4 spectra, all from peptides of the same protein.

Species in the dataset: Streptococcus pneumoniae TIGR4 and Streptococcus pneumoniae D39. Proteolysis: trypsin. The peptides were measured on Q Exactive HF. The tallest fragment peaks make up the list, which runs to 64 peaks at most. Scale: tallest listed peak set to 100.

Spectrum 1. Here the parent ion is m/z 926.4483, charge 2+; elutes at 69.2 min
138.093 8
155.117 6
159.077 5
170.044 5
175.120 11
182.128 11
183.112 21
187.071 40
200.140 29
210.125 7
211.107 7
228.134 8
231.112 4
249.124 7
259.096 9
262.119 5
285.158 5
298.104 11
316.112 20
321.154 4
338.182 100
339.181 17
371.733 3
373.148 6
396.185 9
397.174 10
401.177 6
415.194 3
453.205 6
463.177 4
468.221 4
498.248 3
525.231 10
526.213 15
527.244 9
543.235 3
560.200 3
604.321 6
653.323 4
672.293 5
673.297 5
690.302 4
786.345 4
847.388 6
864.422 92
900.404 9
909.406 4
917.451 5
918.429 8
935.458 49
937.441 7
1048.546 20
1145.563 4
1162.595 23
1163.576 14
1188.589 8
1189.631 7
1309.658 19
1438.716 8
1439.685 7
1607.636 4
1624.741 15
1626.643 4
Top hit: QVGEEFNLAPNSLDYR
Chance of being right: 99%
Peak assignments: 175.120 -> y1; 338.182 -> y2; 453.205 -> y3; 653.323 -> y5; 864.422 -> y7; 935.458 -> y8; 1048.546 -> y9; 1162.595 -> y10; 1309.658 -> y11; 1438.716 -> y12; 1624.741 -> y14; 228.134 -> b2; 285.158 -> b3; 543.235 -> b5; 690.302 -> b6; 917.451 -> b8; 321.154 -> y2-NH3; 847.388 -> y7-NH3; 918.429 -> y8-NH3; 1145.563 -> y10-NH3; 210.125 -> b2-H2O; 211.107 -> b2-NH3; 396.185 -> b4-H2O; 397.174 -> b4-NH3; 525.231 -> b5-H2O; 526.213 -> b5-NH3; 672.293 -> b6-H2O; 786.345 -> b7-H2O; 900.404 -> b8-NH3; 200.140 -> a2; 159.077 -> GE-CO internal; 187.071 -> GE internal; 262.119 -> FN internal; 298.104 -> GEE-H2O internal; 316.112 -> GEE internal; 527.244 -> PNSLD internal

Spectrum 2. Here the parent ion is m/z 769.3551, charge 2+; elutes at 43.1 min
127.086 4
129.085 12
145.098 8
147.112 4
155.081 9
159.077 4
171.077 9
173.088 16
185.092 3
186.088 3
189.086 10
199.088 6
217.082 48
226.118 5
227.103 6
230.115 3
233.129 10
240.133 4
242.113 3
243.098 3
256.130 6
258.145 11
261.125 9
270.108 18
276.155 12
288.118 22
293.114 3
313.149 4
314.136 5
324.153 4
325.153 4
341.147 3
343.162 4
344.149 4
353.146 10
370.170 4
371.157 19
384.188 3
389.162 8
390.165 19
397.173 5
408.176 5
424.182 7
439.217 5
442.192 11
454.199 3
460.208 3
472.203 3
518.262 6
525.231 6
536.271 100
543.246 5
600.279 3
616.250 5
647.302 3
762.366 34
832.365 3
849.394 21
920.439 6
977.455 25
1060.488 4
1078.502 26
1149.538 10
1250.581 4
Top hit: TDATATGASPEPYEK
Chance of being right: 99%
Peak assignments: 147.112 -> y1; 276.155 -> y2; 439.217 -> y3; 536.271 -> y4; 762.366 -> y6; 849.394 -> y7; 920.439 -> y8; 977.455 -> y9; 1078.502 -> y10; 1149.538 -> y11; 1250.581 -> y12; 217.082 -> b2; 288.118 -> b3; 389.162 -> b4; 460.208 -> b5; 258.145 -> y2-H2O; 518.262 -> y4-H2O; 647.302 -> y5-H2O; 832.365 -> y7-NH3; 1060.488 -> y10-H2O; 270.108 -> b3-H2O; 371.157 -> b4-H2O; 442.192 -> b5-H2O; 543.246 -> b6-H2O; 189.086 -> a2; 159.077 -> TG internal; 185.092 -> SP internal; 227.103 -> PE internal; 230.115 -> ATG internal; 233.129 -> PY-CO internal; 256.130 -> ASP internal; 261.125 -> PY internal; 293.114 -> YE internal; 313.149 -> GASP internal; 314.136 -> SPE internal; 324.153 -> PEP internal; 390.165 -> EPY internal

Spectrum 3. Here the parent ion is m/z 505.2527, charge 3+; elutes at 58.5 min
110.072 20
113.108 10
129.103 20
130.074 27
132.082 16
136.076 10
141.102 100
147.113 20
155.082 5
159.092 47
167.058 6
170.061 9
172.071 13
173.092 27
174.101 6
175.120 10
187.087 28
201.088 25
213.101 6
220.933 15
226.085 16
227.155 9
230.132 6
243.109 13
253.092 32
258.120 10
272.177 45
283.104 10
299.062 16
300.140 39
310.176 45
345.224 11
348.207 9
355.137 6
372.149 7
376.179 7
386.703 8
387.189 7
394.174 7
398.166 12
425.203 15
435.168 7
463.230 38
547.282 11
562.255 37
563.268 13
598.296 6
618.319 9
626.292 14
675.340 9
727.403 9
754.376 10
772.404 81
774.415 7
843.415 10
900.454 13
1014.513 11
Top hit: LWAENGAPLHDYK
Chance of being right: 99%
Peak assignments: 147.113 -> y1; 310.176 -> y2; 425.203 -> y3; 213.101 -> y3^2; 562.255 -> y4; 675.340 -> y5; 772.404 -> y6; 386.703 -> y6^2; 900.454 -> y8; 1014.513 -> y9; 129.103 -> y1-H2O; 754.376 -> y6-H2O; 563.268 -> y10-H2O^2; 272.177 -> a2; 243.109 -> NGA internal; 372.149 -> AENG internal; 463.230 -> PLHD internal; 626.292 -> PLHDY internal; 110.072 -> imm H; 136.076 -> imm Y; 159.092 -> imm W

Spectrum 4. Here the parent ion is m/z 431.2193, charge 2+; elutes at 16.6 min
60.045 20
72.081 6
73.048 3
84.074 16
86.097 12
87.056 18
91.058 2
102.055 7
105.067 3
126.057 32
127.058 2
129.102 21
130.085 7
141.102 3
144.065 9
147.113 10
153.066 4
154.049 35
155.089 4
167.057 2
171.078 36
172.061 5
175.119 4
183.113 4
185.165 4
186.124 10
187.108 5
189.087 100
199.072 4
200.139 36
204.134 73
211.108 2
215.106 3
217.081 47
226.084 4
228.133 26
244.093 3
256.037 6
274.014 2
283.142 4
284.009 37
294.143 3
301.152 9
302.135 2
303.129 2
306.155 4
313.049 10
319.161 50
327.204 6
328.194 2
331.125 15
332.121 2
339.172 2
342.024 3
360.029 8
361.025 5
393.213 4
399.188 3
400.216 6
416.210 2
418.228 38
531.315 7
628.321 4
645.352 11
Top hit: SENIVDGK
Chance of being right: 99%
Peak assignments: 147.113 -> y1; 204.134 -> y2; 319.161 -> y3; 418.228 -> y4; 531.315 -> y5; 645.352 -> y6; 217.081 -> b2; 331.125 -> b3; 129.102 -> y1-H2O; 130.085 -> y1-NH3; 186.124 -> y2-H2O; 187.108 -> y2-NH3; 301.152 -> y3-H2O; 302.135 -> y3-NH3; 400.216 -> y4-H2O; 199.072 -> b2-H2O; 60.045 -> a1; 189.087 -> a2; 303.129 -> a3; 200.139 -> NI-CO internal; 226.084 -> EN-H2O internal; 228.133 -> NI internal; 244.093 -> EN internal; 327.204 -> NIV internal; 72.081 -> imm V; 86.097 -> imm L/I; 87.056 -> imm N; 102.055 -> imm E

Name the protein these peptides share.
Glucose-6-phosphate 1-dehydrogenase (zwf, O54537, Streptococcus pneumoniae).

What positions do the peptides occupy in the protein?
SENIVDGK (131-138), QVGEEFNLAPNSLDYR (386-401), TDATATGASPEPYEK (402-416), LWAENGAPLHDYK (448-460).

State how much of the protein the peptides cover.
52 of the 495 residues, or 11%.